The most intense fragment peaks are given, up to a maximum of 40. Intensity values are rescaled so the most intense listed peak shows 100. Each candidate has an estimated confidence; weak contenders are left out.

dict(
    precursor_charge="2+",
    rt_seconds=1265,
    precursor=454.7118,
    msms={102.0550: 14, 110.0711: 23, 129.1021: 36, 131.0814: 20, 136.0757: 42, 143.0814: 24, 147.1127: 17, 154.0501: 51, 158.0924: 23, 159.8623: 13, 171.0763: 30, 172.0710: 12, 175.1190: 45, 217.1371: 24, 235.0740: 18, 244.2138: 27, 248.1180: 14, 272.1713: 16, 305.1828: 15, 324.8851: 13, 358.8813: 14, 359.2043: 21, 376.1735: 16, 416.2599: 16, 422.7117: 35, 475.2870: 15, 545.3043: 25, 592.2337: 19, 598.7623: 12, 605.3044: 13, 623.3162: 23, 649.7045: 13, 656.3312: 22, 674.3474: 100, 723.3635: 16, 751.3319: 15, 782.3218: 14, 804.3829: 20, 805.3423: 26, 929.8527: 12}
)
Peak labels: 175.1190 [y1 +R], 416.2599 [y3 +LQ], 545.3043 [y4 +E], 674.3474 [y5 +E], 235.0740 [b2 +SM(ox)], 158.0924 [y1-NH3], 656.3312 [y5-H2O], 171.0763 [b2-CH4SO], 422.7117 [precursor-CH4SO^2+], 102.0550 [E immonium]
Peptide matches: {"SM(ox)EELQR": "99%"}
Modifications: oxidation on M2 | Elemental formula: C35H61N11O15S | Backbone bonds with an ion: 4 of 6 | From protein: Structural maintenance of chromosomes protein (EHI_164820, C4M1X5) | Location: 835-841 | Protein's organism: Entamoeba histolytica | Measured neutral mass: 907.409 Da | Residues whose order the peaks leave open: S1-M2, L5-Q6

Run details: Sampled organism(s): Entamoeba histolytica HM-1:IMSS. Experimental condition: strain: HM-1:IMSS; material: trophozoites; genotype: HA-EhRacM overexpression; treatment: DSP crosslinking; medium: BIS medium; extract: anti-HA co-immunoprecipitation eluate. Peptides were produced with trypsin as the protease. These spectra were measured on Orbitrap Fusion Lumos.